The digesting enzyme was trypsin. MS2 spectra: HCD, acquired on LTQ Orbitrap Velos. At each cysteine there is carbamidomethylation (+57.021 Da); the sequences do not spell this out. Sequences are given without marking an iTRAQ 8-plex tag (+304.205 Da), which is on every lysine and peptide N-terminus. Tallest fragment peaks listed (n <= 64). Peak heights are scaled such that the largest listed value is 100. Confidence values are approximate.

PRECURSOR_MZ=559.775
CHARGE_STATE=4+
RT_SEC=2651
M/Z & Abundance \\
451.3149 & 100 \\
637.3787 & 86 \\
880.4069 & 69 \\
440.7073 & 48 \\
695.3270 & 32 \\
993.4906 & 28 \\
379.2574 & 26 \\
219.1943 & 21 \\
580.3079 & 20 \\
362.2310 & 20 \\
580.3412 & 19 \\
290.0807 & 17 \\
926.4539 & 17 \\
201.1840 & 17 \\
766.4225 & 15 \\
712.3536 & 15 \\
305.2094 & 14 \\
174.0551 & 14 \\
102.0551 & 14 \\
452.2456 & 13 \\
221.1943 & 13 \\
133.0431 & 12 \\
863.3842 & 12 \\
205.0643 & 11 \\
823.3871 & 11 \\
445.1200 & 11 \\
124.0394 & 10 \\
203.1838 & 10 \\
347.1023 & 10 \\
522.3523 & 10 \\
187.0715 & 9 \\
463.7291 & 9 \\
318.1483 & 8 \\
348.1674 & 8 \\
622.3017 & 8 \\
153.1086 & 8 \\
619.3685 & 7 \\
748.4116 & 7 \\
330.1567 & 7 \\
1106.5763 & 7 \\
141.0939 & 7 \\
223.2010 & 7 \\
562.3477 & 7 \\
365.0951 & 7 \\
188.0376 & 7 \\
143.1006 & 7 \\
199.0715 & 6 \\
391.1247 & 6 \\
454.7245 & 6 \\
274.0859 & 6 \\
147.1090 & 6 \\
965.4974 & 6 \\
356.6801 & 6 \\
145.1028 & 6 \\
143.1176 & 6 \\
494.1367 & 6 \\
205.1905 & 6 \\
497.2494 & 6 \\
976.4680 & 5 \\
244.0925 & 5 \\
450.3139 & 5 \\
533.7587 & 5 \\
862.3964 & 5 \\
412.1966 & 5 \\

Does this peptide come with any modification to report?
Yes. Modification list: dioxidation on W2 and oxidation on M9.

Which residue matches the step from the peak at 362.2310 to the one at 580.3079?
gap=218.0769; residue=tryptophan (W) with dioxidation; residue mass=218.0691

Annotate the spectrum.
- y1, 451.3149
- y3, 637.3787
- y4, 766.4225
- y5, 926.4539
- y5 2+, 463.7291
- y8 2+, 622.3017
- b1, 362.2310
- b2, 580.3079
- b3, 695.3270
- b4, 823.3871
- b5, 880.4069
- b6, 993.4906
- b7, 1106.5763
- y2-H2O, 562.3477
- y3-H2O, 619.3685
- y4-H2O, 748.4116
- y5-H2O 2+, 454.7245
- b5-H2O, 862.3964
- b5-NH3, 863.3842
- b6-NH3, 976.4680
- a6, 965.4974
- int. EG, 187.0715
- int. GM[Oxidation], 205.0643
- int. DQ, 244.0925
- int. CE, 290.0807
- int. LGM[Oxidation], 318.1483
- int. CEG, 347.1023
- int. GM[Oxidation]C, 365.0951
- int. GM[Oxidation]CE, 494.1367
- imm. E, 102.0551
- imm. C(cam), 133.0431
- cleaved tag, 305.2094

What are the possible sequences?
GW[Dioxidation]DQGLLGM[Oxidation]CEGEK (fairly high)

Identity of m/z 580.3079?
Ion: b2. m/z: 580.3079. Corresponds to the first 2 residues (GW), charge 1+.